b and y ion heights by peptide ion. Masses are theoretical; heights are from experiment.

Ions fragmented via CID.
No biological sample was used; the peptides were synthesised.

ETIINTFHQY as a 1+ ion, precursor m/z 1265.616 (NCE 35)
447.199 (0.260) y3
594.267 (0.110) y4
672.356 (0.010) b6
695.315 (0.130) y5
809.358 (0.220) y6
819.425 (0.040) b7
922.442 (0.180) y7
956.484 (0.560) b8
1035.526 (0.080) y8
1084.542 (1.000) b9
1136.573 (0.060) y9

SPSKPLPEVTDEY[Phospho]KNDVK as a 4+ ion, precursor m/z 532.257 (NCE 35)
185.092 (0.070) b2
200.613 (0.040) b4^2+
201.787 (0.010) y5^3+
246.181 (0.290) y2
249.140 (0.020) b5^2+
272.124 (0.030) b3
282.797 (0.060) y6^3+
302.177 (0.020) y5^2+
305.682 (0.050) b6^2+
325.811 (0.030) y7^3+
354.208 (0.050) b7^2+
361.208 (0.020) y3
364.153 (0.010) y8^3+
397.836 (0.040) y9^3+
400.219 (0.040) b4
418.729 (0.160) b8^2+
423.691 (0.180) y6^2+
430.859 (0.060) y10^3+
468.263 (0.220) b9^2+
473.873 (0.090) y11^3+
475.251 (0.070) y4
488.213 (0.150) y7^2+
497.272 (0.050) b5
506.224 (1.000) y12^3+
518.787 (0.060) b10^2+
543.918 (0.020) y13^3+
545.726 (0.040) y8^2+
551.259 (0.010) b14^3+
576.301 (0.130) b11^2+
589.273 (0.020) b15^3+
596.250 (0.190) y9^2+
603.346 (0.040) y5
610.356 (0.240) b6
618.968 (0.090) y15^3+
627.615 (0.280) b16^3+
640.822 (0.060) b12^2+
645.784 (0.180) y10^2+
647.978 (0.570) y16^3+
660.638 (0.050) b17^3+
680.329 (0.180) y17^3+
710.306 (0.170) y11^2+
758.832 (0.260) y12^2+
762.337 (0.020) b13^2+
815.374 (0.020) y13^2+
826.384 (0.010) b14^2+
836.451 (0.090) b8
846.376 (0.030) y6
863.900 (0.300) y14^2+
883.406 (0.010) b15^2+
935.520 (0.050) b9
940.919 (0.030) b16^2+

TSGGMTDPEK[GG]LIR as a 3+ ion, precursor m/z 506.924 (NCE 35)
175.119 (0.040) y1
189.087 (0.120) b2
201.147 (0.020) y3^2+
288.203 (0.050) y2
303.130 (0.010) b4
322.216 (0.030) y4^2+
386.737 (0.010) y5^2+
401.287 (0.060) y3
434.170 (0.050) b5
435.264 (1.000) y6^2+
492.777 (0.060) y7^2+
535.218 (0.010) b6
543.301 (0.100) y8^2+
559.743 (0.030) b10^2+
608.821 (0.070) y9^2+
616.285 (0.040) b11^2+
637.332 (0.180) y10^2+
643.425 (0.040) y4
650.245 (0.220) b7
665.843 (1.000) y11^2+
672.827 (0.030) b12^2+
709.359 (0.120) y12^2+
772.468 (0.010) y5
869.520 (0.060) y6
984.547 (0.020) y7

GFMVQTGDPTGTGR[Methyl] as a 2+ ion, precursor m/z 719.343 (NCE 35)
246.156 (0.040) y2
336.138 (0.250) b3
347.204 (0.030) y3
359.180 (0.030) y7^2+
404.225 (0.110) y4
435.206 (0.270) b4
502.244 (0.060) y10^2+
505.273 (0.040) y5
551.778 (0.160) y11^2+
563.265 (0.190) b5
602.326 (1.000) y6
617.298 (0.150) y12^2+
664.312 (0.350) b6
690.832 (0.020) y13^2+
774.374 (0.780) y8
836.361 (0.420) b8
875.422 (0.890) y9
1003.480 (0.660) y10
1034.461 (0.100) b10
1091.483 (0.040) b11
1102.549 (0.150) y11
1192.530 (0.060) b12
1233.589 (0.010) y12
1249.552 (0.030) b13

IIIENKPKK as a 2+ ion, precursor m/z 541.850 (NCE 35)
227.175 (0.220) b2
275.208 (0.010) y2
307.703 (0.030) y5^2+
340.259 (0.060) b3
356.224 (0.050) b6^2+
372.261 (0.040) y3
404.750 (0.030) b7^2+
428.766 (1.000) y7^2+
468.797 (0.080) b8^2+
469.302 (0.110) b4
485.308 (0.330) y8^2+
500.355 (0.020) y4
614.398 (0.230) y5
711.440 (0.020) b6
743.441 (0.330) y6
808.493 (0.040) b7
856.525 (0.580) y7
936.588 (0.030) b8
969.609 (0.010) y8

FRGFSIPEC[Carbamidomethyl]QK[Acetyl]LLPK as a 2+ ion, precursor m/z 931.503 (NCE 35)
304.177 (0.020) b2
357.250 (0.060) y3
361.198 (0.020) b3
470.334 (0.020) y4
508.267 (0.040) b4
577.816 (0.040) y9^2+
595.299 (0.080) b5
640.439 (0.090) y5
677.874 (0.050) y11^2+
696.840 (0.290) b11^2+
708.383 (0.700) b6
751.408 (0.010) y12^2+
753.382 (0.230) b12^2+
768.498 (0.030) y6
779.919 (0.020) y13^2+
805.436 (0.040) b7
809.924 (0.060) b13^2+
857.969 (0.050) y14^2+
934.478 (0.020) b8
1057.571 (0.020) y8
1094.509 (0.030) b9
1154.624 (0.610) y9
1222.567 (0.060) b10
1267.708 (0.030) y10
1354.740 (0.040) y11
1392.673 (0.110) b11
1505.757 (0.210) b12
1558.830 (0.050) y13
1618.841 (1.000) b13

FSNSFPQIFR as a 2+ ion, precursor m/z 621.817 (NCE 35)
235.108 (0.040) b2
322.187 (0.110) y2
330.695 (0.030) y5^2+
349.151 (0.030) b3
404.229 (0.020) y6^2+
435.271 (0.040) y3
436.183 (0.060) b4
504.767 (0.050) y8^2+
548.283 (0.100) y9^2+
563.330 (0.040) y4
583.251 (0.150) b5
660.383 (1.000) y5
807.451 (0.220) y6
808.362 (0.070) b7
894.483 (0.100) y7
921.446 (0.040) b8
1008.526 (0.060) y8
1068.515 (0.020) b9